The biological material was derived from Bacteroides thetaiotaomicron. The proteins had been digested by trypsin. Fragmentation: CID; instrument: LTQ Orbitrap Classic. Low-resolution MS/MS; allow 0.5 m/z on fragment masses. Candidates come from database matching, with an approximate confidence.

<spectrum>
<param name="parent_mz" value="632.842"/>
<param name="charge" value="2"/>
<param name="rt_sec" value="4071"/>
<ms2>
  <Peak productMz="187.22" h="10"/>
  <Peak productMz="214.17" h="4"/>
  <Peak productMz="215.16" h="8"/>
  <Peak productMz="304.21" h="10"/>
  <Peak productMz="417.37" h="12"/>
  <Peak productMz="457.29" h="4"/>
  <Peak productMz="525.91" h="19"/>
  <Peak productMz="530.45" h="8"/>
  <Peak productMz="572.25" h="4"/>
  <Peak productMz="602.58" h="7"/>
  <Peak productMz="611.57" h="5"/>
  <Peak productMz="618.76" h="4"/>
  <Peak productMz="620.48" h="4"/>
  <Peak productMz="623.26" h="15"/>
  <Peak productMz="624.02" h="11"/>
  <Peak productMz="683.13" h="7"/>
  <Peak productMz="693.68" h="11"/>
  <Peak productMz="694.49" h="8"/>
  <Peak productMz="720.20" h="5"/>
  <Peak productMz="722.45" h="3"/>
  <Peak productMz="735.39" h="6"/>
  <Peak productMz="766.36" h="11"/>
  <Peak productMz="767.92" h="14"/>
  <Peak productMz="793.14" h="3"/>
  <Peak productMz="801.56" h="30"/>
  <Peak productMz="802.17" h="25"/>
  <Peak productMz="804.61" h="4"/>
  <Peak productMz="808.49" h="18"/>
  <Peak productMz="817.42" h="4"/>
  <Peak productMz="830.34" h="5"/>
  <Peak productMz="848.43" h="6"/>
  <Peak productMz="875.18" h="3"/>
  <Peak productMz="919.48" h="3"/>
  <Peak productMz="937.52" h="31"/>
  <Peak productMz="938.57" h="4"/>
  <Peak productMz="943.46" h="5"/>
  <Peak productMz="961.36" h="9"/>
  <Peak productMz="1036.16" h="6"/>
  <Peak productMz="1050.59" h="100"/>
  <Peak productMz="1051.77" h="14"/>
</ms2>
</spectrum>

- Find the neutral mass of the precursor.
  First m/z − 1.00728, then × 2: 1263.669 Da.

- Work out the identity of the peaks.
  187.22 a2, 215.16 b2, 304.21 y2, 417.37 y3, 457.29 b4, 525.91 y8^2, 530.45 y4, 572.25 b5, 735.39 b6, 808.49 y6, 830.34 b7-H2O, 848.43 b7, 919.48 y7-H2O, 937.52 y7, 938.57 y7+i, 943.46 b8-H2O, 1050.59 y8, 1051.77 y8+i

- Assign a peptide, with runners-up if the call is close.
  TIIEDYILER
ID confidence: 99%

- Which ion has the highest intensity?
  The peak at m/z 1050.59 is y8: the last 8 residues (IEDYILER), charge 1+.

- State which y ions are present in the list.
  y2, y3, y4, y6, y7 and y8.